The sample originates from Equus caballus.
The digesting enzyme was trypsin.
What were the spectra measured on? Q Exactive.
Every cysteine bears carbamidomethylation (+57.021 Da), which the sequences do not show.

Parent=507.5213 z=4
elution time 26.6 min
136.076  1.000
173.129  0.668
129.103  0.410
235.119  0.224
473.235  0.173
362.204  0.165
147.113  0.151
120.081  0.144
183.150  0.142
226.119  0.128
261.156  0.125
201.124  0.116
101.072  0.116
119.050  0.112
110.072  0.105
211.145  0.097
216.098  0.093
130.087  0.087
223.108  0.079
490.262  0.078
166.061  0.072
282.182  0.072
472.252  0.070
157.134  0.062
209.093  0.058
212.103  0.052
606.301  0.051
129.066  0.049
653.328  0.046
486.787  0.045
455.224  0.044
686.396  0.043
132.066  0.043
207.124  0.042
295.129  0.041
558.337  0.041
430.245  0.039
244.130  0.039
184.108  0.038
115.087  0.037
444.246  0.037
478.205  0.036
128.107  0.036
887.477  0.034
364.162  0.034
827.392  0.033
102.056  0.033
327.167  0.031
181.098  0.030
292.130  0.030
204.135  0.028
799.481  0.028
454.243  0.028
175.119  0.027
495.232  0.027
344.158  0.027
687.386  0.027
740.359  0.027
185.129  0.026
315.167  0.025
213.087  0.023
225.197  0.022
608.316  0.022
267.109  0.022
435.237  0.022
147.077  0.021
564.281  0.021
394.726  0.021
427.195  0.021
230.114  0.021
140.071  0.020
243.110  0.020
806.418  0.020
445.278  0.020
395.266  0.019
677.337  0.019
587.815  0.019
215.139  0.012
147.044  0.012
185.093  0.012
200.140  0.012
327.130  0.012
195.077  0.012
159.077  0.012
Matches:
* SLPHENKPLALSSYQTNK, probability 0.99
Formula: C89H143N25O29 | Mass error: +3.8 ppm | Matched intensity: 73% | Bond coverage: 11 of 17 | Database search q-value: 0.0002 | Measured neutral mass: 2026.056 Da | Residues whose order the peaks leave open: S1-L2, P3-H4, N6-K7, P8-L11
Fragment matches:
* 101.072 = immonium Q
* 102.056 = immonium E
* 110.072 = immonium H
* 129.103 = y1-H2O+
* 130.087 = y1-NH3+
* 136.076 = immonium Y
* 147.113 = y1+
* 157.134 = int. LA-CO
* 173.129 = a2+
* 183.150 = int. LP-CO
* 185.129 = int. LA
* 201.124 = b2+
* 207.124 = int. PH-CO
* 211.145 = int. LP
* 212.103 = int. QT-H2O
* 216.098 = int. TN
* 230.114 = int. QT
* 235.119 = int. PH
* 244.130 = y2-NH3+
* 261.156 = y2+
* 267.109 = int. HE
* 282.182 = int. PLA
* 292.130 = int. YQ
* 327.167 = y5++
* 344.158 = int. QTN
* 362.204 = y3+
* 364.162 = int. PHE
* 395.266 = int. PLAL
* 435.237 = b4+
* 472.252 = y4-H2O+
* 473.235 = y4-NH3+
* 478.205 = int. PHEN
* 490.262 = y4+
* 564.281 = b5+
* 606.301 = int. PHENK
* 653.328 = y5+
* 740.359 = y6+
* 806.418 = b7+
* 827.392 = y7+